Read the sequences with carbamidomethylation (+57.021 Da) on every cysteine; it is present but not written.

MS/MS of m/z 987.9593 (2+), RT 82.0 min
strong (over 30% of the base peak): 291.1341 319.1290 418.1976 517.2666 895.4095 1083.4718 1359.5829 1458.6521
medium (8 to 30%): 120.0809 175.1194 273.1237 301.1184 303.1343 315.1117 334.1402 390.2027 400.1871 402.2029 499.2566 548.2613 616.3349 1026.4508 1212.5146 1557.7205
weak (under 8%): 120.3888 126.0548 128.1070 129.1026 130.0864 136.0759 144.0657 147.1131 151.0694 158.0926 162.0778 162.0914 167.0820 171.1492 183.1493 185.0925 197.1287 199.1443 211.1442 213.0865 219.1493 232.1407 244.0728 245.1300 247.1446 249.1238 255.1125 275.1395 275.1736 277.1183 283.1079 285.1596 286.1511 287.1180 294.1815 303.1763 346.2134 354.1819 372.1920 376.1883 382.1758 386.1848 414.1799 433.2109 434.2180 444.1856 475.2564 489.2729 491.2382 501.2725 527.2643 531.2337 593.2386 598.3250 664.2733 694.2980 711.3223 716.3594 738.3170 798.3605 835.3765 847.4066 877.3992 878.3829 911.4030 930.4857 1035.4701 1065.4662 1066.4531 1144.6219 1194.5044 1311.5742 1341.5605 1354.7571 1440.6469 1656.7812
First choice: (ac)-EFVVVFEGMPSYGGMAGR
Confidence: very likely
Mods: acetylation on the N-terminus; Chemical formula: C89H131N21O26S2; Monoisotopic mass: 1973.9016 Da; Cleavages seen: 16 of 17; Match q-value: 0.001; From protein: Tyrosine phenol-lyase (tpl, Q73NN4); Position in protein: 283-300; Observed mass: 1973.904 Da; Stretches of unproven order: E1-F2
Ions assigned: imm. F 120.08; imm. Y 136.08; a1 144.07; y1-NH3 158.09; int(PS-H2O) 167.08; int(VV-CO) 171.15; y1 175.12; int(PS) 185.09; int(VV) 199.14; int(FV-CO) 219.15; y2 232.14; int(FV) 247.14; int(FE-CO) 249.12; int(FE) 277.12; y3-NH3 286.15; a2 291.13; b2-H2O 301.12; y3 303.18; b2 319.13; int(FEG) 334.14; int(FVV) 346.21; int(VFE) 376.19; a3 390.20; b3-H2O 400.19; b3 418.20; int(VFEG) 433.21; y4 434.22; int(VVFE) 475.26; a4 489.27; y5 491.24; b4-H2O 499.26; b4 517.27; y6-NH3 531.23; y6 548.26; int(PSYGGM) 593.24; b5-H2O 598.33; b5 616.33; y7-NH3 694.30; y7 711.32; y8 798.36; y9-H2O 877.40; y9-NH3 878.38; y9 895.41; y10 1026.45; y11-H2O 1065.47; y11-NH3 1066.45; y11 1083.47; y12-H2O 1194.50; y12 1212.51; y13-H2O 1341.56; y13 1359.58; y14-H2O 1440.65; y14 1458.65; y15 1557.72; y16 1656.78

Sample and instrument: Origin (species): Treponema denticola ATCC 35405. The sample: strain: ATCC 35405. Proteolytic enzyme: trypsin. Spectra were acquired by HCD fragmentation; the instrument was Q Exactive.